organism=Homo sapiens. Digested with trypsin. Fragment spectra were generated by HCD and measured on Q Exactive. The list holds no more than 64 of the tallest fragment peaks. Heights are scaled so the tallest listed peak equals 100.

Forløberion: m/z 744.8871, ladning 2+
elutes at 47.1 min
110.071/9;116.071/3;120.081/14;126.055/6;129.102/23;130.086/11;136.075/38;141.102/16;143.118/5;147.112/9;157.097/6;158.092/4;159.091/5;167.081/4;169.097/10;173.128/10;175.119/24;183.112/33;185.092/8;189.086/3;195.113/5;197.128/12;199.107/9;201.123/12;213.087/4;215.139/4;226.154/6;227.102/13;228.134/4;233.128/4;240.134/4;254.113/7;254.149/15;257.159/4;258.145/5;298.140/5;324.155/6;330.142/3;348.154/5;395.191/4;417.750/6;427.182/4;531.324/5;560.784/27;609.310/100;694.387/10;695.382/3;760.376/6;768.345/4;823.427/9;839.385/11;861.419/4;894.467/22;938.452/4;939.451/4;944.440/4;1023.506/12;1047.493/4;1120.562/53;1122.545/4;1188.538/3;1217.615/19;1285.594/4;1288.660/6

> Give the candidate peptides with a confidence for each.
VTAPPEAEYSGLVR
Reliability: near certain
Alternatives: none

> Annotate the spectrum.
y1 = 175.12 | y5 = 531.32 | y6 = 694.39 | y7 = 823.43 | y8 = 894.47 | y9 = 1023.51 | y10 = 1120.56 | y10++ = 560.78 | y11 = 1217.62 | y11++ = 609.31 | y12 = 1288.66 | b2 = 201.12 | y1-NH3 = 158.09 | y2-NH3 = 257.16 | b2-H2O = 183.11 | b3-H2O = 254.15 | a2 = 173.13 | AP-CO internal = 141.10 | AP internal = 169.10 | PP internal = 195.11 | PE-CO internal = 199.11 | PE internal = 227.10 | SGL-H2O internal = 240.13 | SGL internal = 258.15 | PEA internal = 298.14 | PPE internal = 324.16 | APPE internal = 395.19 | PEAE internal = 427.18 | Y immonium = 136.08

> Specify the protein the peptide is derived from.
Integrin alpha-5 (ITGA5, P08648), residues 695 to 708.

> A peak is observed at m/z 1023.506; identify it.
Ion: y9. m/z: 1023.506. Corresponds to the last 9 residues (EAEYSGLVR), charge 1+.